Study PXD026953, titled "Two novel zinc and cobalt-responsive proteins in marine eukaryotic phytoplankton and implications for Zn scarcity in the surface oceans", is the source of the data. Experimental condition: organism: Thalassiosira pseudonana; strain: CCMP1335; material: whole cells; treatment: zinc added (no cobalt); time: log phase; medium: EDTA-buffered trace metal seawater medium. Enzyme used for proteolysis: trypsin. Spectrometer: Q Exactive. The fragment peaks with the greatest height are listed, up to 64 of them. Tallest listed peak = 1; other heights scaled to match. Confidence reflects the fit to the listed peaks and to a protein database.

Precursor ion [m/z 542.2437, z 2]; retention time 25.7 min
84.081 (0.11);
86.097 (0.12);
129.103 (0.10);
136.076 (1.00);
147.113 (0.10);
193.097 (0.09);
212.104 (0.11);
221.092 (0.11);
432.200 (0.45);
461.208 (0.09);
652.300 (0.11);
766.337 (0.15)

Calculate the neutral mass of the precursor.
1082.473 Da, the result of (m/z minus 1.00728) times 2.

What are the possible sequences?
YGPNQM[Oxidation]TEK 98%

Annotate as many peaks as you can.
147.113 y1
652.300 y5
766.337 y6
432.200 y7^2
221.092 b2
129.103 y1-H2O
193.097 a2
212.104 internal-PN
84.081 Imm-K-NH3
136.076 Imm-Y

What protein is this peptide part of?
P-type sodium-transporting ATPase4 (THAPSDRAFT_34487, B8C1L0, Thalassiosira pseudonana), residues 42 to 50.

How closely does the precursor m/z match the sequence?
theoretical_mz=542.2424; error=+2.4 ppm.

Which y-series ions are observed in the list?
y1, y5, y6 and y7.

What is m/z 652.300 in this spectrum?
m/z 652.300, ion y5, the last 5 residues (QMTEK), charge 1+.